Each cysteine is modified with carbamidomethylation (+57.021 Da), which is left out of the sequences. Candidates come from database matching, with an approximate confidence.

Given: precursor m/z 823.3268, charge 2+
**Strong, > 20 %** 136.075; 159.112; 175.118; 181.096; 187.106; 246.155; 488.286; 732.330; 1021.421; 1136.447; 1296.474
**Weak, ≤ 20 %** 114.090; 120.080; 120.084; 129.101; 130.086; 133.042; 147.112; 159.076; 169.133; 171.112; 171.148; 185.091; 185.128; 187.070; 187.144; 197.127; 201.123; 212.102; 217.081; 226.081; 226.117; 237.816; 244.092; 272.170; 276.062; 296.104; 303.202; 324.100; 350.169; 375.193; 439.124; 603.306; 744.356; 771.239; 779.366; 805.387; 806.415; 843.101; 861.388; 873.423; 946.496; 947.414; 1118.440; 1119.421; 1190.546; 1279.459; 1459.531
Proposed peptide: SVYCDCEEDLEAR (almost certain, 99%)
Modifications: only the fixed ones
Formula: C65H100N18O28S2
Protein match: Carboxy-lyase (PHATRDRAFT_56476, B7G2T9)
Residues: 753-765
Species: Phaeodactylum tricornutum
Precursor neutral mass: 1644.639 Da
Peak labels: 175.118 is y1 +R, 246.155 is y2 +A, 375.193 is y3 +E, 603.306 is y5 +DL, 861.388 is y7 +EE, 1021.421 is y8 +C, 1136.447 is y9 +D, 1296.474 is y10 +C, 1459.531 is y11 +Y, 187.106 is b2 +SV, 350.169 is b3 +Y, 1118.440 is y9-18, 1119.421 is y9-17, 1279.459 is y10-17, 159.112 is a2, 276.062 is int(CD), 296.104 is int(YC-28), 324.100 is int(YC), 439.124 is int(YCD), 133.042 is immonium C(cam), 136.075 is immonium Y

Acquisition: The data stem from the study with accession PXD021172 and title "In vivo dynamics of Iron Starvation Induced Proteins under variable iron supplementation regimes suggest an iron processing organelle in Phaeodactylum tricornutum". Source organism: Phaeodactylum tricornutum. Experimental condition: material: cells. Cleaved with trypsin. The data come from Q Exactive Plus.